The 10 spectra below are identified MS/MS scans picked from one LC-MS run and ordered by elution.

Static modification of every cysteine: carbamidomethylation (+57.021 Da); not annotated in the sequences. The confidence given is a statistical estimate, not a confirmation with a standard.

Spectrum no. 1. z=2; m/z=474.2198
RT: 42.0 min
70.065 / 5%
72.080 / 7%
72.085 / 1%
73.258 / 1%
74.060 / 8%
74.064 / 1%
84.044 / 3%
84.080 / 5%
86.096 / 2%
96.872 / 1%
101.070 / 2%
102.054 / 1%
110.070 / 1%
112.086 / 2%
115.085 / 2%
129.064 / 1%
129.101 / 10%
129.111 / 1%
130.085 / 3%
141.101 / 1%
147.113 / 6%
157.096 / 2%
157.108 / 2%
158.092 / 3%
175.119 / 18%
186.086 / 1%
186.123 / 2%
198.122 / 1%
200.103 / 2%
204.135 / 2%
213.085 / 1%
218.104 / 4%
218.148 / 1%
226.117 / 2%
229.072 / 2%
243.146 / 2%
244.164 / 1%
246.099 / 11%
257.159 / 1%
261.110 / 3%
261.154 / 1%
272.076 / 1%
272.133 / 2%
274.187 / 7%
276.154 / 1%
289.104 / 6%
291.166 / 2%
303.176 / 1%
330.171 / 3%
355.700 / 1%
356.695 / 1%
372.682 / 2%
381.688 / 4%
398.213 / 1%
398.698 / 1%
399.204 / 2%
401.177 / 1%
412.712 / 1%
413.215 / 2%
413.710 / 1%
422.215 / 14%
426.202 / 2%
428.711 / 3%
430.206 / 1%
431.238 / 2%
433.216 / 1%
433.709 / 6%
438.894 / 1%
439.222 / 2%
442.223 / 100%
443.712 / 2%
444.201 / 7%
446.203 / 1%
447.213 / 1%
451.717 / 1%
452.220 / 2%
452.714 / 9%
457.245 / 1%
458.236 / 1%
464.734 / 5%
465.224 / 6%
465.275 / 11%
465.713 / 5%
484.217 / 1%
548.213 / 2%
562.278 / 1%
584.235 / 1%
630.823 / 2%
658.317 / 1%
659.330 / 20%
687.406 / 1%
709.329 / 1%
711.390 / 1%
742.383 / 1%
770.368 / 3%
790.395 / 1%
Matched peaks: 70.065 Imm-P, 84.044 Imm-E-H2O, 101.070 Imm-Q, 102.054 Imm-E, 112.086 Imm-R-NH3, 129.111 a1, 157.108 y1-H2O, 158.092 y1-NH3, 175.119 y1, 272.133 b2, 303.176 y2, 401.177 b3, 442.223 prec-CH4SO(2+), 465.713 prec-NH3(2+), 484.217 b4-CH4SO, 548.213 b4, 709.329 b6-CH4SO
Rank 1: RDEM[+15.9949]PQR (confidence 90%)
Explained intensity: 39%

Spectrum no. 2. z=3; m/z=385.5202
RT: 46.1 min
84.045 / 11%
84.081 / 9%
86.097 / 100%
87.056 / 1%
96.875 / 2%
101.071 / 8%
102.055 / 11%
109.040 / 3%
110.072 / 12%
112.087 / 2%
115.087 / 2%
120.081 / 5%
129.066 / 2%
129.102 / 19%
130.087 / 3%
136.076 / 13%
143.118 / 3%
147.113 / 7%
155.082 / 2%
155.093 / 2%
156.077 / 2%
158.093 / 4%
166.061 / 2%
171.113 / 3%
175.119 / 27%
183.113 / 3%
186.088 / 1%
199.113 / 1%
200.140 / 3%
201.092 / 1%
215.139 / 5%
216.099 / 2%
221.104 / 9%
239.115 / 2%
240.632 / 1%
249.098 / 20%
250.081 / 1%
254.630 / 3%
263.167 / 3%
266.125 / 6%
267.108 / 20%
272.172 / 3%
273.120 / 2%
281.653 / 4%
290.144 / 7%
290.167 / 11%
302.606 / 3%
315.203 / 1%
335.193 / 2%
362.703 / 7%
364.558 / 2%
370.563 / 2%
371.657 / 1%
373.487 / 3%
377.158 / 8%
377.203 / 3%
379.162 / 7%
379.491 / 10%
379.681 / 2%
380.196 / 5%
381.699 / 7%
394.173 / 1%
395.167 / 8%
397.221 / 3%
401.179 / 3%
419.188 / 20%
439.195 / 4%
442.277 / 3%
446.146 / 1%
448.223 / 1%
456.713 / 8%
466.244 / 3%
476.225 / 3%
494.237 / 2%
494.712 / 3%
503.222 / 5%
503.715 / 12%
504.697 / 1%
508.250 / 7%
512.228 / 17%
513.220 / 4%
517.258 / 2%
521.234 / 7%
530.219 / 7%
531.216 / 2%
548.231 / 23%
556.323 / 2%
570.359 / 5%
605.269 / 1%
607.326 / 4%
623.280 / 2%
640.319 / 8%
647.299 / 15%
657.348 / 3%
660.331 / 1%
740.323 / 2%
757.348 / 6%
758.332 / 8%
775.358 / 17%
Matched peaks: 84.045 Imm-E-H2O, 86.097 Imm-L/I, 101.071 Imm-Q, 102.055 Imm-E, 110.072 Imm-H, 112.087 Imm-R-NH3, 158.093 y1-NH3, 175.119 y1, 201.092 y3-H2O(2+), 215.139 a2, 239.115 int EH-CO, 249.098 int EH-H2O, 254.630 b4(2+), 266.125 int HQ, 267.108 int EH, 273.120 y2-NH3, 290.144 y2, 377.158 int EHQ-H2O, 380.196 b3, 395.167 int EHQ, 401.179 y3-H2O, 419.188 y3, 456.713 y7(2+), 494.237 int EHQV, 508.250 b4, 512.228 y8-H2O(2+), 521.234 y8(2+), 530.219 y4-H2O, 548.231 y4, 607.326 b5, 647.299 y5, 757.348 y6-H2O, 758.332 y6-NH3, 775.358 y6
Rank 1: IEHQVEEDR (confidence 99%)
Explained intensity: 62%

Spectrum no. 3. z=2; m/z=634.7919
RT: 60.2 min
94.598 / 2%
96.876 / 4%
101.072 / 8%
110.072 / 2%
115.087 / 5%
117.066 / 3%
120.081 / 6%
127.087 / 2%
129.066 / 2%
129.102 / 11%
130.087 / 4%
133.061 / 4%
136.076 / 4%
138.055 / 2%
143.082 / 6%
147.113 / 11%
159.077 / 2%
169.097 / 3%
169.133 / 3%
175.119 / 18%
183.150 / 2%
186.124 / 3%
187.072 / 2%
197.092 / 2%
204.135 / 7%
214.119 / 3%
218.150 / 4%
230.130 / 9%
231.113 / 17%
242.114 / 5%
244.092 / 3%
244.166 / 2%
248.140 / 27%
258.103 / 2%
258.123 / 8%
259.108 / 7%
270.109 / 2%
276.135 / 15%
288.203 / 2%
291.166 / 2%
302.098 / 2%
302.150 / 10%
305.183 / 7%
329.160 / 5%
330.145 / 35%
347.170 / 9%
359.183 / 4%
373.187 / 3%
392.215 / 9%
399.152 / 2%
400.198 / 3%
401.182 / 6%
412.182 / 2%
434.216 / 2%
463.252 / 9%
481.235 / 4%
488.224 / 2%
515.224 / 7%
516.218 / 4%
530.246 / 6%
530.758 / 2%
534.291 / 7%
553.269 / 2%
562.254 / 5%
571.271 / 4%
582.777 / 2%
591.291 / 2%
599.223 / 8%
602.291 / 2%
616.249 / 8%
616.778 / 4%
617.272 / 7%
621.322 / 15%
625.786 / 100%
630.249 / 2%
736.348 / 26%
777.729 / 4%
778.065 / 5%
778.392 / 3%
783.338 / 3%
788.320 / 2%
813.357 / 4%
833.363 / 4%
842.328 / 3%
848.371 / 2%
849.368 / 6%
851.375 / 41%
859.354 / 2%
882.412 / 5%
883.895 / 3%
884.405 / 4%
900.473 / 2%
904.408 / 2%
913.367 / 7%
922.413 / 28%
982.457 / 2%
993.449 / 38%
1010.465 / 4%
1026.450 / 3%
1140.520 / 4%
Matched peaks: 101.072 a1, 115.087 int AA-CO, 120.081 Imm-F, 129.102 y1-H2O, 130.087 y1-NH3, 143.082 int AA, 147.113 y1, 159.077 int SA, 187.072 int AD, 218.150 y2, 248.140 a2, 258.123 b2-H2O, 259.108 b2-NH3, 276.135 b2, 302.098 int ADD, 305.183 y3, 329.160 b3-H2O, 330.145 b3-NH3, 347.170 b3, 392.215 y4, 400.198 b4-H2O, 401.182 b4-NH3, 463.252 y5, 488.224 y11-H2O(2+), 515.224 b5-H2O, 534.291 y6, 562.254 y12-NH3(2+), 621.322 y7, 625.786 prec-H2O(2+), 630.249 b6-H2O, 736.348 y8, 788.320 b8-H2O, 833.363 y9-H2O, 851.375 y9, 859.354 b9-H2O, 904.408 y10-H2O, 922.413 y10, 993.449 y11, 1140.520 y12
Rank 1: QFAADDSAASSAK (confidence 99%)
Explained intensity: 66%

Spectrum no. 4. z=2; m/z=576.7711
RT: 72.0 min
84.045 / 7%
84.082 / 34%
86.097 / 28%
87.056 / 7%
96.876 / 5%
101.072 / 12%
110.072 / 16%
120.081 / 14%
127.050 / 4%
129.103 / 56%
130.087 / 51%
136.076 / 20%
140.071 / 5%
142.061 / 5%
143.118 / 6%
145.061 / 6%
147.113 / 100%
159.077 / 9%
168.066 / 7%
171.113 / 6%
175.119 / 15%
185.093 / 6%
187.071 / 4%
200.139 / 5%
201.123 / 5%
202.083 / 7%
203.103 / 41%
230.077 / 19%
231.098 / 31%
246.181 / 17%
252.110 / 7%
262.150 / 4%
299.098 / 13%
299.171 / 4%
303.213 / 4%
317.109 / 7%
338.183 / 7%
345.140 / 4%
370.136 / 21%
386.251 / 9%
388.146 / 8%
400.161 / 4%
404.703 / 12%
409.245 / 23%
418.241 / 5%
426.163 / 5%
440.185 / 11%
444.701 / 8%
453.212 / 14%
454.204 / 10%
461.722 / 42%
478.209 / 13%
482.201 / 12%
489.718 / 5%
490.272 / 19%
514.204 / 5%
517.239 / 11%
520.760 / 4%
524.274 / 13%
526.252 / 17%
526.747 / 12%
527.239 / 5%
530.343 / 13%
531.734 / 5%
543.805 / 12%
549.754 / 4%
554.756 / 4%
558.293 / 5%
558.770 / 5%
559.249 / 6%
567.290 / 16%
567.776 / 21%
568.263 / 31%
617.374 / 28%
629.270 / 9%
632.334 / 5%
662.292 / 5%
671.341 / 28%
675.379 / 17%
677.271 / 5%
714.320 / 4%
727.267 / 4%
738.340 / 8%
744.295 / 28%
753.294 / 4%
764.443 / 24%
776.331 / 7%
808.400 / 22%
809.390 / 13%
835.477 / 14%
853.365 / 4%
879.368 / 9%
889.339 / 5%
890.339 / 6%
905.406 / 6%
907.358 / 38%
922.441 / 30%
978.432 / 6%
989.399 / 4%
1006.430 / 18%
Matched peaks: 84.045 Imm-E-H2O, 84.082 Imm-K-NH3, 87.056 Imm-N, 110.072 Imm-H, 120.081 Imm-F, 129.103 y1-H2O, 130.087 y1-NH3, 136.076 Imm-Y, 147.113 y1, 203.103 a2, 231.098 b2, 246.181 y2, 252.110 int NH, 345.140 b3, 400.161 int HFD, 404.703 y6(2+), 409.245 y3, 426.163 int FDY, 453.212 y7-NH3(2+), 454.204 a4, 461.722 y7(2+), 482.201 b4, 514.204 int NHFD, 517.239 y8-H2O(2+), 524.274 y4, 629.270 b5, 671.341 y5, 727.267 b6-NH3, 744.295 b6, 808.400 y6, 879.368 a7, 889.339 b7-H2O, 890.339 b7-NH3, 907.358 b7, 922.441 y7, 978.432 a8, 989.399 b8-NH3, 1006.430 b8
Rank 1: TENHFDYVK (confidence 99%)
Explained intensity: 56%

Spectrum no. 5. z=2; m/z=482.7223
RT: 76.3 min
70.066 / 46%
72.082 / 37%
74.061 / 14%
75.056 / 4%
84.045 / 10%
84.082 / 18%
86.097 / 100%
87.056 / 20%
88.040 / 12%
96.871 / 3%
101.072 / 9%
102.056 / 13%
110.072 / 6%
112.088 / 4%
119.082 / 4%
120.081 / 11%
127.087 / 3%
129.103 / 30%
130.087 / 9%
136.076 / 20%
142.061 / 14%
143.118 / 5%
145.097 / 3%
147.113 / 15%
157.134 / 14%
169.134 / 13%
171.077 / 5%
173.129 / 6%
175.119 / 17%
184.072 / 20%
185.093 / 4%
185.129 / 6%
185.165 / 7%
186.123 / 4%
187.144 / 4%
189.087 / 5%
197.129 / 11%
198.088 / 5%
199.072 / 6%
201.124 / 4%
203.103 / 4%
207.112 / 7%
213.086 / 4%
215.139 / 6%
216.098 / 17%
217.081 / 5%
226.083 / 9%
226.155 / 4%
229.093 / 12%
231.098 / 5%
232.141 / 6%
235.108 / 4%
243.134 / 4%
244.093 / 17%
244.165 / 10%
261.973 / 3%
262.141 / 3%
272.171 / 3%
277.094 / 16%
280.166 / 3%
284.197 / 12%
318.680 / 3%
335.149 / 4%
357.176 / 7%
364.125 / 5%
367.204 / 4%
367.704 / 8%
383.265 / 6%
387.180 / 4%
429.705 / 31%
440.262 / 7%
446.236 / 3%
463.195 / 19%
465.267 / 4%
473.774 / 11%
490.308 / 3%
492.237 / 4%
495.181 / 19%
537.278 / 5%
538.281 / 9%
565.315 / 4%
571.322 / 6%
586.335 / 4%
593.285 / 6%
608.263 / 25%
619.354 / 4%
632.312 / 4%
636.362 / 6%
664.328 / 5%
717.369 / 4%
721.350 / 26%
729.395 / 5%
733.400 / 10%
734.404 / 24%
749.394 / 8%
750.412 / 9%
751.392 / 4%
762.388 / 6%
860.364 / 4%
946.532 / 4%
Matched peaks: 84.045 Imm-E-H2O, 86.097 Imm-L/I, 87.056 a1, 102.056 Imm-E, 112.088 Imm-R-NH3, 175.119 y1, 216.098 a2, 226.083 b2-H2O, 244.093 b2, 335.149 y2, 357.176 b3, 495.181 y3, 608.263 y4, 721.350 y5
Rank 1: NELLCCR (confidence 98%)
Explained intensity: 28%

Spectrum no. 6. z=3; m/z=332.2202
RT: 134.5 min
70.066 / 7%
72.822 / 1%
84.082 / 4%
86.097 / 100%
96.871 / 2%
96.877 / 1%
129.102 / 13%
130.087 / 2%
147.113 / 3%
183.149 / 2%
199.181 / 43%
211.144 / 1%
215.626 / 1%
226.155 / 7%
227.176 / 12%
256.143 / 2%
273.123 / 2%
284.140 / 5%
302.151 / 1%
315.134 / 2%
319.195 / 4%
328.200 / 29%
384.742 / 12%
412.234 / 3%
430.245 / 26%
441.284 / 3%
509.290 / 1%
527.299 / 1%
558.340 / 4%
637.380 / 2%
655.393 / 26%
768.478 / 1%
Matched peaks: 70.066 Imm-P, 84.082 Imm-K-NH3, 86.097 Imm-L/I, 129.102 y1-H2O, 130.087 y1-NH3, 147.113 y1, 183.149 int LP-CO, 199.181 a2, 211.144 int LP, 215.626 y3(2+), 226.155 int PK, 227.176 b2, 256.143 int PW-CO, 284.140 int PW, 328.200 y5(2+), 384.742 y6(2+), 412.234 y3-H2O, 430.245 y3, 441.284 y7(2+), 509.290 int PKPW, 558.340 y4, 655.393 y5, 768.478 y6
Rank 1: LLLPKPWK (confidence 99%)
Explained intensity: 95%

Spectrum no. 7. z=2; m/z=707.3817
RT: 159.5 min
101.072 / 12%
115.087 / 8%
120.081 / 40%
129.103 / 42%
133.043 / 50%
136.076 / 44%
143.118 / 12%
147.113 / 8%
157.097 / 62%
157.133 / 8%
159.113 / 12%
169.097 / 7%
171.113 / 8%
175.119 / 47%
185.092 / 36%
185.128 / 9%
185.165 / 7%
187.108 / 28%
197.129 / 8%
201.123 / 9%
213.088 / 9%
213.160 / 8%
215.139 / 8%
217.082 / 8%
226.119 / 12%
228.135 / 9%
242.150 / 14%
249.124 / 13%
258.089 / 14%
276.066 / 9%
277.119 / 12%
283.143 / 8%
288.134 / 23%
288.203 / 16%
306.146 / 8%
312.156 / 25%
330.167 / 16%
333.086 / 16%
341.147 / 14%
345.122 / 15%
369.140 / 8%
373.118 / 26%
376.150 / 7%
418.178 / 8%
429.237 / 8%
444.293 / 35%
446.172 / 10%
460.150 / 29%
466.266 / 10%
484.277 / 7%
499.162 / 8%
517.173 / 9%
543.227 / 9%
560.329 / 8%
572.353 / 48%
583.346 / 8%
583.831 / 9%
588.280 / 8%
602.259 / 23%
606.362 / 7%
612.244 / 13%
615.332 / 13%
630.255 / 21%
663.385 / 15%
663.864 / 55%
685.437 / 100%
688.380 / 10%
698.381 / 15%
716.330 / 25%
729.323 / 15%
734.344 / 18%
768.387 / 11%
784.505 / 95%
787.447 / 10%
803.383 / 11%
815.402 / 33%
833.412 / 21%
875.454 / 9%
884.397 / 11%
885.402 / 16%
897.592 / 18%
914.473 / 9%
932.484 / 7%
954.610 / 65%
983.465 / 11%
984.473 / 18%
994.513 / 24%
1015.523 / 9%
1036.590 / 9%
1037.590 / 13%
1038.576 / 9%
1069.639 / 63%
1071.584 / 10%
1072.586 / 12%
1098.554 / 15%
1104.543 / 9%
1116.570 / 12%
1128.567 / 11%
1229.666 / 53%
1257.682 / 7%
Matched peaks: 101.072 Imm-Q, 133.043 Imm-C(cam), 143.118 int GL-CO, 157.097 a2, 171.113 int GL, 175.119 y1, 185.092 b2, 185.165 int LV-CO, 213.160 int LV, 242.150 int IQ, 258.089 int PC, 276.066 int CD, 288.203 y2, 333.086 int CDG, 345.122 b3, 373.118 int PCD, 444.293 y4, 446.172 int CDGL, 460.150 b4, 499.162 b5-H2O, 517.173 b5, 543.227 int PCDGL, 572.353 y5, 602.259 a6, 612.244 b6-H2O, 615.332 y11(2+), 630.255 b6, 663.864 y12(2+), 685.437 y6, 698.381 prec-H2O(2+), 729.323 b7, 784.505 y7, 897.592 y8, 954.610 y9, 1069.639 y10, 1229.666 y11
Rank 1: SPCDGLVIQGVLR (confidence 99%)
Explained intensity: 55%

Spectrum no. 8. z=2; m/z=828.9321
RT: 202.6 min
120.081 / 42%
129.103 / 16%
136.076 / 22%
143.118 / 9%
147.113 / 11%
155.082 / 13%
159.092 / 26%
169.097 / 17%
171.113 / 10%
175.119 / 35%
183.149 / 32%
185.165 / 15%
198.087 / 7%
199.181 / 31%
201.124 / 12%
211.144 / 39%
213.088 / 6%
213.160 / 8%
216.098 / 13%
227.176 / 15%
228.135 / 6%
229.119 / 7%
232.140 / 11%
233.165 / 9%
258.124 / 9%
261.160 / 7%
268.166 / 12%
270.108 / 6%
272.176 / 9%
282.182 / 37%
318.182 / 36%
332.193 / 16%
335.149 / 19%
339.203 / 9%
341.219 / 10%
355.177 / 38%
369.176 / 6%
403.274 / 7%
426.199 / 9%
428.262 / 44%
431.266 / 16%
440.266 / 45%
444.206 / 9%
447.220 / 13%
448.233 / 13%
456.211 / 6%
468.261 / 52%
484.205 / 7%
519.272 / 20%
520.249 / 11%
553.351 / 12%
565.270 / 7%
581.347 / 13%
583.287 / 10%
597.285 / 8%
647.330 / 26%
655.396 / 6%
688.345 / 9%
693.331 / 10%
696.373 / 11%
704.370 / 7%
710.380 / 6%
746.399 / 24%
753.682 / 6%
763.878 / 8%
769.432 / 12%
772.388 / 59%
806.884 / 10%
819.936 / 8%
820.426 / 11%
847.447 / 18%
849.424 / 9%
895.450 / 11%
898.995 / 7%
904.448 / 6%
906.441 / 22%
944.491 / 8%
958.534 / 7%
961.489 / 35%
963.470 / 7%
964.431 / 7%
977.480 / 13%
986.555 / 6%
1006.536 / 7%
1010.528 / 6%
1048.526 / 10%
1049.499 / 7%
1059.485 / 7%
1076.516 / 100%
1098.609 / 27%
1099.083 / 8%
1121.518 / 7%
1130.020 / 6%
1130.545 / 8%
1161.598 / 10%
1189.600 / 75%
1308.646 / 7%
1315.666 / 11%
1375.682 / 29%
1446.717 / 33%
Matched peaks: 159.092 Imm-W, 169.097 int PA, 175.119 y1, 183.149 a2, 198.087 int NT-H2O, 201.124 int TV, 211.144 b2, 216.098 int NT, 228.135 int VQ, 229.119 int ID, 258.124 int AW, 282.182 b3, 335.149 y2, 355.177 int PAW, 440.266 a4, 444.206 int IDNT, 448.233 y3, 468.261 b4, 519.272 y4, 553.351 a5, 581.347 b5, 583.287 int PAWID, 647.330 y5, 688.345 y11(2+), 696.373 b6, 746.399 y6, 763.878 y13-NH3(2+), 772.388 y13(2+), 847.447 y7, 961.489 y8, 1010.528 b9, 1059.485 y9-NH3, 1076.516 y9, 1189.600 y10, 1375.682 y11, 1446.717 y12
Rank 1: LPAWIDNTVQAICR (confidence 99%)
Explained intensity: 55%

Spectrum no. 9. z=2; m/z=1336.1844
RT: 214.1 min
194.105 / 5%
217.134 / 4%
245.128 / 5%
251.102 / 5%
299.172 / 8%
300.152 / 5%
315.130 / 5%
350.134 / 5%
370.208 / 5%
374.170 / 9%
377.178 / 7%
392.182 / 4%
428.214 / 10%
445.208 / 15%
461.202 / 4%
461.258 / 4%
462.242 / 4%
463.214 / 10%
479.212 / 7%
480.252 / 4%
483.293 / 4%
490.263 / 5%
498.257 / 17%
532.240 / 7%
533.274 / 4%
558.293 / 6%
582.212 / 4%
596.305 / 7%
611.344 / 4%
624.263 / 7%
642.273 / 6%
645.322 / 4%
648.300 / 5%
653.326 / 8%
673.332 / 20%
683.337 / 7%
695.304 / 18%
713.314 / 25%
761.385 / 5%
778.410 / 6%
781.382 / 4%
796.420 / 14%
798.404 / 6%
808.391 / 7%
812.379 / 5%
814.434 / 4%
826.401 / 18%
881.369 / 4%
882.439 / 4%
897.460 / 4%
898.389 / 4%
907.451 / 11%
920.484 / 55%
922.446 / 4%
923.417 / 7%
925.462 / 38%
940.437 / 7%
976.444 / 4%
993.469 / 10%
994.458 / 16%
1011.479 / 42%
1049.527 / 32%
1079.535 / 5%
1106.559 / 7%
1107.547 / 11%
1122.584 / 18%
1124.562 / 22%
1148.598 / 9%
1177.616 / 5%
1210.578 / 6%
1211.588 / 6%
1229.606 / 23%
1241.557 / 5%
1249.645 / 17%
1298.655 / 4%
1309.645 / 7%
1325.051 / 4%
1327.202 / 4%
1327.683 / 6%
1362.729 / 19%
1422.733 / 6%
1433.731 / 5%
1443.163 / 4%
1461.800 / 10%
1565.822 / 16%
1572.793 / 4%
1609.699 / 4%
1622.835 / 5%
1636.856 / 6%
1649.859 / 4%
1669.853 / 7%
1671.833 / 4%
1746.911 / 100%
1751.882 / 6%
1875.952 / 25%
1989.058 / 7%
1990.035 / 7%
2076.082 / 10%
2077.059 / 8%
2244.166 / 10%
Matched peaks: 315.130 int GEQ, 377.178 y3, 428.214 b4, 479.212 int YISD, 490.263 y4, 498.257 int PASLE, 596.305 b6, 653.326 y5, 683.337 b7, 778.410 b8-H2O, 796.420 b8, 907.451 b9-H2O, 920.484 y8, 925.462 b9, 1049.527 y9, 1079.535 b11, 1122.584 y21(2+), 1148.598 y10, 1177.616 y22-H2O(2+), 1210.578 b12, 1211.588 b12 isotope, 1249.645 y11, 1309.645 b13, 1327.683 prec-NH3(2+), 1362.729 y12, 1422.733 b14, 1461.800 y13, 1622.835 b16, 1649.859 y15, 1746.911 y16, 1751.882 b17, 1875.952 y17, 2076.082 y19, 2244.166 y21
Rank 1: LGEQPASLEPGMVLTVEPGLYISDR (confidence 99%)
Explained intensity: 49%

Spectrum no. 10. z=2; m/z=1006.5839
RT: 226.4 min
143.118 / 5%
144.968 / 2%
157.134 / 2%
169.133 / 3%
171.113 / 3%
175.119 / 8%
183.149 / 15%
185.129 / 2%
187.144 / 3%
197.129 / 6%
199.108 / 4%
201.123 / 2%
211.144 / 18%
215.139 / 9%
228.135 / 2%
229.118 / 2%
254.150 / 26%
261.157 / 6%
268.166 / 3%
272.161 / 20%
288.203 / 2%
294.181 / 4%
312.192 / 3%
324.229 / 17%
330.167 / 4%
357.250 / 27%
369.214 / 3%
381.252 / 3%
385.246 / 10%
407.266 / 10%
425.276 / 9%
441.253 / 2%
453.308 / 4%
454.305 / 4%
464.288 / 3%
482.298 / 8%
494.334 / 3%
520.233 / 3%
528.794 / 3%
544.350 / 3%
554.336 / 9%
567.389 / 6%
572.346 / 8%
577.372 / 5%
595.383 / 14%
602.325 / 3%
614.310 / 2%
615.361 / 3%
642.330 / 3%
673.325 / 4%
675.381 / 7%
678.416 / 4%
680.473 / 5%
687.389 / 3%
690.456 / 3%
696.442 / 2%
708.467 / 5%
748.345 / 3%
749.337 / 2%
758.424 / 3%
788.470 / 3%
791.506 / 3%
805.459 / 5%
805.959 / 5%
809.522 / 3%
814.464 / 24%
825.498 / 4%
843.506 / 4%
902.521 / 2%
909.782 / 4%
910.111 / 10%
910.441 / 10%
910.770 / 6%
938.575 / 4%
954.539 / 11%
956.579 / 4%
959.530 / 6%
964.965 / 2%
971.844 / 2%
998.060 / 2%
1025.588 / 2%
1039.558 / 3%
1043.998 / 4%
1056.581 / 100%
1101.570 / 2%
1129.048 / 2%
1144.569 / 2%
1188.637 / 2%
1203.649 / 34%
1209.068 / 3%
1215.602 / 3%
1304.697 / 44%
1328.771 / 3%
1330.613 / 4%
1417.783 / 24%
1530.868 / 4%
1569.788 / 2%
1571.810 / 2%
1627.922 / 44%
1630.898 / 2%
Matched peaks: 143.118 int GL-CO, 171.113 int GL, 175.119 y1, 183.149 int LP-CO, 187.144 a2, 197.129 b2-H2O, 211.144 int LP, 215.139 b2, 228.135 int NL, 254.150 b3-H2O, 268.166 int GLP, 272.161 b3, 288.203 y2, 324.229 int LPI, 357.250 a4, 369.214 int TGLP, 381.252 int GLPI, 385.246 b4, 425.276 int PILT, 454.305 a5, 464.288 b5-H2O, 482.298 b5, 528.794 y11(2+), 567.389 a6, 572.346 int PILTF, 577.372 b6-H2O, 595.383 b6, 602.325 y12(2+), 675.381 y7, 680.473 a7, 690.456 b7-H2O, 708.467 b7, 788.470 y8, 791.506 b8-H2O, 805.459 y16-H2O(2+), 805.959 y16-H2O(2+) isotope, 809.522 b8, 814.464 y16(2+), 938.575 b9-H2O, 956.579 b9, 959.530 y10, 1039.558 y11-NH3, 1056.581 y11, 1203.649 y12, 1304.697 y13, 1417.783 y14, 1530.868 y15, 1627.922 y16
Rank 1: LTGLPILTFPGNLGSAATLR (confidence 99%)
Explained intensity: 75%

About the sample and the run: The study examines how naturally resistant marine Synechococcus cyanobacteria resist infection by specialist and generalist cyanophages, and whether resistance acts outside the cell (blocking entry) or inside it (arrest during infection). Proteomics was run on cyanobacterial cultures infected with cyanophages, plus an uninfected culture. Sample details: organism: Synechococcus; treatment: cyanophage infection. Enzyme used for proteolysis: trypsin. Spectra were acquired by HCD fragmentation; the instrument was Q Exactive.